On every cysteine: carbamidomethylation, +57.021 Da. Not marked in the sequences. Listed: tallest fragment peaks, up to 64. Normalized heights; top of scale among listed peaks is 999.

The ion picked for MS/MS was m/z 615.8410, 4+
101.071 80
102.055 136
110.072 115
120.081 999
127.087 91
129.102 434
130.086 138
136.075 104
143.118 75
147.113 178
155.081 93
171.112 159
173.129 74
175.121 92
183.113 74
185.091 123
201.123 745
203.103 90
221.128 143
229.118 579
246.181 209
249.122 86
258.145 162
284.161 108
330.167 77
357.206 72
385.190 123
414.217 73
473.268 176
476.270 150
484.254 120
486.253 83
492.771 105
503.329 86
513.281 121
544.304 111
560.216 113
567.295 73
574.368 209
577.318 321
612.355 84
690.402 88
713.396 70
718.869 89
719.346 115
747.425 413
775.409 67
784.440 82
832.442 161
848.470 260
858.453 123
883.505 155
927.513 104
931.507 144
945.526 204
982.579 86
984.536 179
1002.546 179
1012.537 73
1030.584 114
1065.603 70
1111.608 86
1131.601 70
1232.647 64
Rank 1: VETGVIKPGMVVTFGPTGLTTEVK
Confidence: 0.99
Mods: none | Formula: C111H186N26O34S | Bond coverage: 14 of 23 | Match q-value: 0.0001 | Protein match: Elongation factor 1-alpha (SHCRBa_027_M20_F_60, A0A059Q0U3) | Residues: 255-278 | Neutral mass: 2459.335 Da | Residues whose order the peaks leave open: V1-E2, G4-V5, K7-V11, V12-F14, T21-E22
Assignments: 102.055 -> immonium E, 120.081 -> immonium F, 127.087 -> PG-CO internal, 129.102 -> y1-H2O, 130.086 -> y1-NH3, 143.118 -> GL-CO internal, 147.113 -> y1, 155.081 -> PG internal, 171.112 -> GL internal, 185.091 -> TT-H2O internal, 201.123 -> a2, 203.103 -> TT internal, 221.128 -> TF-CO internal, 229.118 -> b2, 246.181 -> y2, 249.122 -> TF internal, 258.145 -> TGV internal, 330.167 -> b3, 385.190 -> PGMV internal, 414.217 -> KPGM internal, 473.268 -> y9++, 476.270 -> y4, 484.254 -> PGMVV internal, 486.253 -> b5, 492.771 -> y10-H2O++, 577.318 -> y5, 690.402 -> y6, 747.425 -> y7, 848.470 -> y8, 858.453 -> y17-H2O++, 927.513 -> y9-H2O, 931.507 -> y18++, 945.526 -> y9, 984.536 -> y10-H2O, 1002.546 -> y10, 1111.608 -> b11, 1131.601 -> y11-H2O, 1232.647 -> y12-H2O

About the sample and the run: Enzyme: trypsin. Acquisition instrument: Q Exactive.